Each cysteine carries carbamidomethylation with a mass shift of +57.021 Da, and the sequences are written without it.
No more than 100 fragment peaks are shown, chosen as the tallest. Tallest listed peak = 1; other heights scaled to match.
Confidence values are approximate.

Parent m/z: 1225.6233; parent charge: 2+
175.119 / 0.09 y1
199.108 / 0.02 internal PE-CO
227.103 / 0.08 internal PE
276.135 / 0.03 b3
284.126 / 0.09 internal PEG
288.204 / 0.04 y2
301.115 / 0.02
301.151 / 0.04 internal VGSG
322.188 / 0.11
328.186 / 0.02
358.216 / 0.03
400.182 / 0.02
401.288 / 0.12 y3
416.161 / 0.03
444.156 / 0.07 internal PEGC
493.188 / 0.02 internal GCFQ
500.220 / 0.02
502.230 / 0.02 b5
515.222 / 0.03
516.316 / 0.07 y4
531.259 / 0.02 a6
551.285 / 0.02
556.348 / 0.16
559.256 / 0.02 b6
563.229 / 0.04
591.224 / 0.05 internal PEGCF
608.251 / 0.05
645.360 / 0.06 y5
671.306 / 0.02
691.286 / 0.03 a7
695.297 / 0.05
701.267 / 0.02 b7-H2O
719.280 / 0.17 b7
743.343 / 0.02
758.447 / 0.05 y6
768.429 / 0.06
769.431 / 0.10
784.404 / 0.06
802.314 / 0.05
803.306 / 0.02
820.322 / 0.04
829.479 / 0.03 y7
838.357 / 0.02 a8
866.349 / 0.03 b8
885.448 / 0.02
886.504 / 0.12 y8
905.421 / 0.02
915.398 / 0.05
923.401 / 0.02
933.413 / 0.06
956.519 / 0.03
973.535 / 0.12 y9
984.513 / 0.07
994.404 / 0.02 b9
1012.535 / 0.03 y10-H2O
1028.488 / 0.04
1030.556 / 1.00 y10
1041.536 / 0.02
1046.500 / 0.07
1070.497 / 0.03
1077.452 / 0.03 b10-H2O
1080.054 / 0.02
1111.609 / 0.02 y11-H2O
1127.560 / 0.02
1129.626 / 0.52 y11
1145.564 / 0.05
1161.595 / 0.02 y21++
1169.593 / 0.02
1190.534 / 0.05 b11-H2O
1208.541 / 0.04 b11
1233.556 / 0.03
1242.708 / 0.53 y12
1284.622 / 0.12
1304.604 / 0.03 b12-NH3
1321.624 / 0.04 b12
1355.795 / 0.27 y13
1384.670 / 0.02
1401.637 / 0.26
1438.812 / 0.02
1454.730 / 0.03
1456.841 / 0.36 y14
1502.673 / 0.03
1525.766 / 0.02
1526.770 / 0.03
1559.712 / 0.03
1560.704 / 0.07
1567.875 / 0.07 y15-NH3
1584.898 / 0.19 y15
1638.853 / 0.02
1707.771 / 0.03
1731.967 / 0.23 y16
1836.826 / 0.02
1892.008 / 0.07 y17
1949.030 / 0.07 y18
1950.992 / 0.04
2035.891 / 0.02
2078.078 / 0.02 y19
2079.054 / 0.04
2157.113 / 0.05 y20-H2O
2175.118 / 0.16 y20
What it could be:
#1 AGFPEGCFQTLLVGSGAIEDILR (0.99)
PTMs: only the fixed ones
Chemical formula: C109H172N28O34S
Precursor mass error: +0.4 ppm
Bonds covered: 21 of 22
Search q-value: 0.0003
Source protein: Succinate-semialdehyde dehydrogenase (NADP(+)) 1 (gabD1, A0ABY3YVQ3)
Residues: 179-201
Taxon: Streptomyces rimosus
Neutral mass: 2449.232 Da

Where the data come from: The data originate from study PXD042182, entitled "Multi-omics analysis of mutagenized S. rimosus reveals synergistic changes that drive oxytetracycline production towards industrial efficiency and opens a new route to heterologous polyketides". Biological source: Streptomyces rimosus subsp. rimosus. Recorded for this sample: material: cells. The peptides come from proteins digested with trypsin. Tandem mass spectra were obtained on Q Exactive HF. Multiply charged fragments may be listed at their singly charged m/z, since the data were charge-deconvoluted.